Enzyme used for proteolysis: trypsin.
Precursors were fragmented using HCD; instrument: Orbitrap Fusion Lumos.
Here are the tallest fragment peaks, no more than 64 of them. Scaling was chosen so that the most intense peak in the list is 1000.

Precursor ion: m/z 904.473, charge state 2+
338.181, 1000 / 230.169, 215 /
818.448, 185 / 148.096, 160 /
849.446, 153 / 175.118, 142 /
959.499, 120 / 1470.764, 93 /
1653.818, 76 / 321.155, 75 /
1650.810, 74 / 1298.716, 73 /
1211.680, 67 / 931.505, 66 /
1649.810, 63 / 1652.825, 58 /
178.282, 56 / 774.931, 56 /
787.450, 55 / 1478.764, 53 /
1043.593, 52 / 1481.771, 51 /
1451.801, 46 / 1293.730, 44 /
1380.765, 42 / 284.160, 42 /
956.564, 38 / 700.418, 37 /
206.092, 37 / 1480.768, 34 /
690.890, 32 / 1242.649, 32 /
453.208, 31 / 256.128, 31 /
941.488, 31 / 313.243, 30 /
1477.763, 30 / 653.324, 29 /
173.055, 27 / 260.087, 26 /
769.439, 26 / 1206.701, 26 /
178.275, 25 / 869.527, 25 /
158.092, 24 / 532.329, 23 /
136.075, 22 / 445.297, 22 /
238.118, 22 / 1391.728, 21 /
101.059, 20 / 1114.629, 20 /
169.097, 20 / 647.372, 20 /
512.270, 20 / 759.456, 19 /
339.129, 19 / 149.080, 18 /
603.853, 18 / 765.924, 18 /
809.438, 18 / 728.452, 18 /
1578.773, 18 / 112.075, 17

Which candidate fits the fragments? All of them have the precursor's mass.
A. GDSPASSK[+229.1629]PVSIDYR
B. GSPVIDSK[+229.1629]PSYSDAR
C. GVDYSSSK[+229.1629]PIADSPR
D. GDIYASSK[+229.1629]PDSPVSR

GDSPASSK[+229.1629]PVSIDYR, labeled A.

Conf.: confident, 99%
Ions assigned:
* 338.181 = y2
* 230.169 = intact tag
* 818.448 = y13^2
* 849.446 = y7
* 175.118 = y1
* 959.499 = b8
* 1470.764 = b13
* 321.155 = y2-NH3
* 931.505 = a8
* 774.931 = y12^2
* 1451.801 = y11
* 1293.730 = y9
* 1380.765 = y10
* 284.160 = internal PVS
* 700.418 = internal PASSK[+229.1629]
* 690.890 = y10^2
* 1242.649 = b11
* 453.208 = y3
* 256.128 = internal SPA
* 941.488 = b8-H2O
* 653.324 = y5
* 173.055 = b2
* 260.087 = b3
* 1206.701 = y8
* 158.092 = y1-NH3
* 532.329 = internal SSK[+229.1629]
* 136.075 = immonium Y
* 445.297 = internal SK[+229.1629]
* 238.118 = internal SPA-H2O
* 169.097 = internal PA
* 647.372 = y9^2
* 512.270 = internal PVSID
* 339.129 = b4-H2O
* 603.853 = y8^2
* 765.924 = y12-H2O^2
* 809.438 = y13-H2O^2